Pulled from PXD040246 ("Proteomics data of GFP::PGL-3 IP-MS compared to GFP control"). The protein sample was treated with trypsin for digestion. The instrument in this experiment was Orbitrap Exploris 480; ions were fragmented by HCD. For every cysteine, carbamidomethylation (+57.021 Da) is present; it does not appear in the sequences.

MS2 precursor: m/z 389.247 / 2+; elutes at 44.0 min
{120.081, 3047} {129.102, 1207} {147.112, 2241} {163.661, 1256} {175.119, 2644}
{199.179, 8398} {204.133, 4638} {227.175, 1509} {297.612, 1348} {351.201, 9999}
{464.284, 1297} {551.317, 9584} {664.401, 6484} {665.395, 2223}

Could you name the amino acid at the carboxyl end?
The residue is lysine (K).

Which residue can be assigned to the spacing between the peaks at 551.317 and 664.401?
Subtraction gives 113.084, which matches the residue mass of leucine or isoleucine (L/I) (113.084).

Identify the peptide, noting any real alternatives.
ILSIFGK (99%)

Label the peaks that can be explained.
{"immonium F": 120.081, "y1-H2O": 129.102, "y1": 147.112, "a2": 199.179, "y2": 204.133, "b2": 227.175, "y3": 351.201, "y4": 464.284, "y5": 551.317, "y6": 664.401}

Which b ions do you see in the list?
b2.